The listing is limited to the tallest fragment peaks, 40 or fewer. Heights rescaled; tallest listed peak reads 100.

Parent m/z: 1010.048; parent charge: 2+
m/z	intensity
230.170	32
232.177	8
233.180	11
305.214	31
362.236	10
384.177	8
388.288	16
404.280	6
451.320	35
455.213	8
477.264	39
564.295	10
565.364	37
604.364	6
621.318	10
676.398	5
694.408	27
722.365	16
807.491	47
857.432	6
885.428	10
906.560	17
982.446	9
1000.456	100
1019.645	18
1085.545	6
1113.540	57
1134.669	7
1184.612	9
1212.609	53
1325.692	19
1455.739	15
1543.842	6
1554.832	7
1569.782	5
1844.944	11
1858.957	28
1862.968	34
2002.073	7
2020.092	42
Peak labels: 451.320 (y1+ +K[+304.2071]) | 565.364 (y2+ +N) | 694.408 (y3+ +E) | 807.491 (y4+ +L) | 906.560 (y5+ +V) | 1019.645 (y6+ +L) | 1134.669 (y7+ +D) | 362.236 (b1+ +[+304.2071]-G) | 477.264 (b2+ +D) | 564.295 (b3+ +S) | 621.318 (b4+ +G) | 722.365 (b5+ +T) | 885.428 (b6+ +Y) | 1000.456 (b7+ +D) | 1113.540 (b8+ +L) | 1212.609 (b9+ +V) | 1325.692 (b10+ +L) | 676.398 (y3-H2O+) | 982.446 (b7-H2O+) | 857.432 (a6+) | 1085.545 (a8+) | 1184.612 (a9+) | 305.214 (intact tag)
Peptide: [+304.2071]-GDSGTYDLVLENK[+304.2071]
Match probability: 0.99
Elemental formula: C76[13C]14H145N17[15N]4O30; Bond coverage: 12 of 12; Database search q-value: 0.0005; Species: Homo sapiens

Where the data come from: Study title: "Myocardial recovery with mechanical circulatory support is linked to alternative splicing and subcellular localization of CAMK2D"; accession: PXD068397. In terms of species, the sample is from Homo sapiens. Proteins were subjected to digestion with trypsin. MS used: Q Exactive HF-X. Note that fragments of known charge are reported as if singly charged.